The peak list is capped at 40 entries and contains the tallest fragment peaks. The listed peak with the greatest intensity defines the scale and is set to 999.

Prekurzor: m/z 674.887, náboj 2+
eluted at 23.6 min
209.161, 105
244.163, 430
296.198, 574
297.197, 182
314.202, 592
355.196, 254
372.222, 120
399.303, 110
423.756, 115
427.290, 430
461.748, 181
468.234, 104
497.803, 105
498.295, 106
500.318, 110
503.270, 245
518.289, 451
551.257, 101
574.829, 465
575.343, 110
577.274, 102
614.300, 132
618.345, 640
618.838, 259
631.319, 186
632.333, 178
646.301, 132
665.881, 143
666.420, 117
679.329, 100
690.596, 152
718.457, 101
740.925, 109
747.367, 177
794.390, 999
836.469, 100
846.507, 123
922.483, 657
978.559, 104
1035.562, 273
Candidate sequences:
- LSILKYQMQPK - 99%
Theoretical neutral mass: 1347.7584 Da; Taxon: Mus musculus; Order not shown by the fragments: P10-K11
Ions assigned: 794.390 is y6, 922.483 is y7, 618.345 is y10++, 314.202 is b3, 296.198 is b3-H2O, 574.829 is y9++, 518.289 is y8++, 244.163 is y2, 427.290 is b4, 1035.562 is y8, 355.196 is y3-NH3, 503.270 is y4, 631.319 is y5, 461.748 is y7++, 665.881 is prec-H2O++, 614.300 is y5-NH3, 846.507 is b7, 372.222 is y3, 423.756 is b7++, 718.457 is b6

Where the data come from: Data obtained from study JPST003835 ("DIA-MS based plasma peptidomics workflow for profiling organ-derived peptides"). Species of origin: Mus musculus. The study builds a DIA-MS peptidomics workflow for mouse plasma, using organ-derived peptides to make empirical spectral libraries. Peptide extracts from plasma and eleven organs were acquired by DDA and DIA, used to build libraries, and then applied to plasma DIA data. Recorded for this sample: material: kidney; extract: endogenous peptide extract. Prep note: protease digestion skipped. MS used: timsTOF HT.